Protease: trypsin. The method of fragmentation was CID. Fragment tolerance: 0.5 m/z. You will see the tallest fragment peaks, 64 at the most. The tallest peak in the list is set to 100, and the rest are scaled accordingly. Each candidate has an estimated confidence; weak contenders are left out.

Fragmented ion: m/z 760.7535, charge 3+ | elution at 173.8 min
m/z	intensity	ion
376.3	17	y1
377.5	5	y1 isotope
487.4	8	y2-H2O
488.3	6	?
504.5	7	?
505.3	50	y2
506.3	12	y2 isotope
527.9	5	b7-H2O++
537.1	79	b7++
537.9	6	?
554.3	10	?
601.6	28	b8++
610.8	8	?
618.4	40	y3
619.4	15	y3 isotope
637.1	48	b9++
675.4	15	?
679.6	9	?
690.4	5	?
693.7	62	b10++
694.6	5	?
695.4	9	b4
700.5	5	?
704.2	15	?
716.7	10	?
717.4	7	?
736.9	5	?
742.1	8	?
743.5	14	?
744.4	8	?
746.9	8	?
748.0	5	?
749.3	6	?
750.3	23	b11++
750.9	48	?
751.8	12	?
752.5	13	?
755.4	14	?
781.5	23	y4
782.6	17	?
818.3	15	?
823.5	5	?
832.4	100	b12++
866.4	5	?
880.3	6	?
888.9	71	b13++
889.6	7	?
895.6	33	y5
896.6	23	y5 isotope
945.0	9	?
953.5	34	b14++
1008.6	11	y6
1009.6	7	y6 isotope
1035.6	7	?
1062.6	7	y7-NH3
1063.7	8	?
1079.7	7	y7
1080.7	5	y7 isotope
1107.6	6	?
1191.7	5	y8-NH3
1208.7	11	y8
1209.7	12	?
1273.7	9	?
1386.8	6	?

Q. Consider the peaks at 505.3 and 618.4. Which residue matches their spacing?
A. The gap amounts to 113.1; the matching residue is leucine or isoleucine (L/I) at residue mass 113.1.

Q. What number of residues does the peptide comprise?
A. It contains 15 residues.

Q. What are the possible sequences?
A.
1. (+229.16)-RLPVMMDEALNYLEK(+229.16) (near certain)

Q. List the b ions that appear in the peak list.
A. b4, b7, b8, b9, b10, b11, b12, b13 and b14.